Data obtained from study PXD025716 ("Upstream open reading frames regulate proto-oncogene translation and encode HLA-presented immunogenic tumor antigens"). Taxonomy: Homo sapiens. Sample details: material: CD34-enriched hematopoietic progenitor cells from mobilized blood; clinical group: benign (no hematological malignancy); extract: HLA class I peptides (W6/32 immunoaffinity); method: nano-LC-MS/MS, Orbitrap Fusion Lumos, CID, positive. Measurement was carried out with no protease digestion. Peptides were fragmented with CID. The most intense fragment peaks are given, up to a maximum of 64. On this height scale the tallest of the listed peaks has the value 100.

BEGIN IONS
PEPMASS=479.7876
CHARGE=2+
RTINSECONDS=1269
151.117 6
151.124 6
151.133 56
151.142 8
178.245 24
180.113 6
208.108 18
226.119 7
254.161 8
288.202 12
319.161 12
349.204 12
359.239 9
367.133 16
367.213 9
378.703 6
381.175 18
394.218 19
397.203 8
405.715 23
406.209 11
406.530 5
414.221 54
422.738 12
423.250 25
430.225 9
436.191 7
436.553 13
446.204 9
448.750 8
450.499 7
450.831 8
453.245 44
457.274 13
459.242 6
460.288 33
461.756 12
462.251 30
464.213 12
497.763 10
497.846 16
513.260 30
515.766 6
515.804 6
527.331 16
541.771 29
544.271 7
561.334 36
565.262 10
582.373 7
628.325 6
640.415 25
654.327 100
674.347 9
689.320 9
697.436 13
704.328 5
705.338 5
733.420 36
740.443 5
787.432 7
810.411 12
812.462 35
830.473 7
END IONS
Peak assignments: 319.161: y3 | 527.331: b5 | 640.415: b6 | 697.436: b7 | 812.462: b8
Peptide call: RIASVLGDK - 0.90
Modifications: none; Calculated monoisotopic mass: 957.5607 Da; Precursor mass error: -0.1 ppm; Cleavages seen: 4 of 8; Organism: Homo sapiens; Observed mass: 957.561 Da; Stretches of unproven order: R1-V5
Looks chimeric with: QPATTTARL (2+), giving 226.119: b2 | 288.202: y2 | 359.239: y3 | 460.288: y4 | 561.334: y5 | 733.420: y7 | 830.473: y8